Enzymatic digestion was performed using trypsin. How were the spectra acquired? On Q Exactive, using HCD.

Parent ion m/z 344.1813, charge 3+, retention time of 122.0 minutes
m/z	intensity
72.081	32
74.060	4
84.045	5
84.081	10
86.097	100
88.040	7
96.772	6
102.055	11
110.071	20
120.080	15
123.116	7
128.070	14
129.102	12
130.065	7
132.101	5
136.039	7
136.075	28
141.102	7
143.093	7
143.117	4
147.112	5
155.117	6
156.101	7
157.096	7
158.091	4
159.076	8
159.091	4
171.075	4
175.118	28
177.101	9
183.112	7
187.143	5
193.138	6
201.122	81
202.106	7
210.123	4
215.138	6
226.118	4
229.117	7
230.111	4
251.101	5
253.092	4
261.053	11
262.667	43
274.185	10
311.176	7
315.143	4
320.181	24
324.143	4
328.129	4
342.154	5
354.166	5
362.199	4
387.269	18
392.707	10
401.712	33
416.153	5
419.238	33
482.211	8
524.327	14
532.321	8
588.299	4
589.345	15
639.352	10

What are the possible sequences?
- DIYDHLVR, near certain, 99%

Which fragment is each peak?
{"imm L/I": 86.097, "a2": 201.122, "y4^2+": 262.667, "y6^2+": 401.712, "imm V": 72.081, "y1": 175.118, "imm Y": 136.075, "y5^2+": 320.181, "imm H": 110.071, "y3": 387.269, "y4": 524.327, "y2": 274.185, "y6-H2O^2+": 392.707, "y5": 639.352, "a1": 88.040, "b2": 229.117, "y5-H2O^2+": 311.176, "internal-YDH": 416.153, "y1-NH3": 158.091, "internal-DH": 253.092}

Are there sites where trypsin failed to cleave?
Zero missed sites.